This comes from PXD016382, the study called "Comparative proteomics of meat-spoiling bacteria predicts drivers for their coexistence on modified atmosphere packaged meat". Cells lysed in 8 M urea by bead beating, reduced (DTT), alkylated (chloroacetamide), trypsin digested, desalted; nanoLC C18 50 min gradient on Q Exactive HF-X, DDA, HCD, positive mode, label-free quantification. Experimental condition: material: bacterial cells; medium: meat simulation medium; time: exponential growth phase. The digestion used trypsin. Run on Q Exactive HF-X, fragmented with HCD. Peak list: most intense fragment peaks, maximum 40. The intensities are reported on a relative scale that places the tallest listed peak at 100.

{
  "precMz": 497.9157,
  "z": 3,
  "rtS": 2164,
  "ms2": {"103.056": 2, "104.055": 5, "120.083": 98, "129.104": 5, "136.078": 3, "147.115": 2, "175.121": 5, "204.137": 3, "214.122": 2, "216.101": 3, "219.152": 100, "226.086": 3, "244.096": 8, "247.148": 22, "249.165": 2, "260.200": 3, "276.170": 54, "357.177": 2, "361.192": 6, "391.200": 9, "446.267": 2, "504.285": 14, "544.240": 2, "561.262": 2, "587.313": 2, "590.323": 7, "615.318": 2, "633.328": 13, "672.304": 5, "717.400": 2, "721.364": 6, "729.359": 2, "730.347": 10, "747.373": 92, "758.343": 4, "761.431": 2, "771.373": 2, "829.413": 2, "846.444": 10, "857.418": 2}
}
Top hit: KNEGDQVMGSLEGK [probable]
Monoisotopic mass: 1490.7035 Da
Mass error: +14.6 ppm
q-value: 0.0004
Source protein: GMP synthase [glutamine-hydrolyzing] (guaA, A0A5F0MV55)
Residues: 257-270
Species: Carnobacterium divergens
Observed mass: 1490.725 Da
Residues the ladder does not order: K1-D5, G9-S10, L11-E12
What each peak is:
* 147.115 = y(1)
* 204.137 = y(2)
* 446.267 = y(4)
* 590.323 = y(6)
* 721.364 = y(7)
* 544.240 = b(5)
* 672.304 = b(6)
* 771.373 = b(7)
* 129.104 = y(1)-18
* 104.055 = M immonium
Likely also present: FVNELDTR, 2+, precursor 497.26. Ions: y(1) 175.121, b(2) 247.148, y(2) 276.170, b(3) 361.192, y(3) 391.200, y(4) 504.285, y(5) 633.328, y(6) 747.373, y(7) 846.444